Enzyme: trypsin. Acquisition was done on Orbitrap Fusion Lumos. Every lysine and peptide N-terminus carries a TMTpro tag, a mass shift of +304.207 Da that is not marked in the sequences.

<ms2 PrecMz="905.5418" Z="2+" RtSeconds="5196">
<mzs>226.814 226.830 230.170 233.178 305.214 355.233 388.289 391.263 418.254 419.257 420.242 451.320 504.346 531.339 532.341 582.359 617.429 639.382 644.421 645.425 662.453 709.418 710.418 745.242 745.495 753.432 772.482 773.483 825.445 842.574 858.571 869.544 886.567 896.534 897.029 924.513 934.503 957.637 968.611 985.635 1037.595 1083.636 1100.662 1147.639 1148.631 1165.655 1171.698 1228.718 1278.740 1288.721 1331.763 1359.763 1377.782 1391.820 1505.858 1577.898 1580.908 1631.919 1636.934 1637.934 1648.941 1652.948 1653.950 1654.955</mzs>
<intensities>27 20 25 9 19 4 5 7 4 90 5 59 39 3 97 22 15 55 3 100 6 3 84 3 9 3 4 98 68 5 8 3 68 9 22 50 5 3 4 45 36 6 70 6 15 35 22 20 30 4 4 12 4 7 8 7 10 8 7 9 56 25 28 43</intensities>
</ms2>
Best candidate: NIIQLVDAGMK
How sure: 0.99
PTMs: only the fixed ones
Calculated mass: 1809.0679 Da
Mass error: +0.6 ppm
Share of listed intensity explained: 78%
Backbone bonds with an ion: 10 of 10
Annotated peaks:
- 305.214: cleaved tag
- 355.233: int. IIQ
- 391.263: a1
- 419.257: b1
- 451.320: y1
- 504.346: a2
- 532.341: b2
- 582.359: y2
- 617.429: a3
- 639.382: y3
- 645.425: b3
- 710.418: y4
- 773.483: b4
- 825.445: y5
- 858.571: a5
- 869.544: b5-NH3
- 886.567: b5
- 896.534: precursor-H2O++
- 897.029: precursor-NH3++
- 924.513: y6
- 957.637: a6
- 968.611: b6-NH3
- 985.635: b6
- 1037.595: y7
- 1083.636: b7-NH3
- 1100.662: b7
- 1147.639: y8-H2O
- 1148.631: y8-NH3
- 1165.655: y8
- 1171.698: b8
- 1228.718: b9
- 1278.740: y9
- 1331.763: a10
- 1359.763: b10
- 1391.820: y10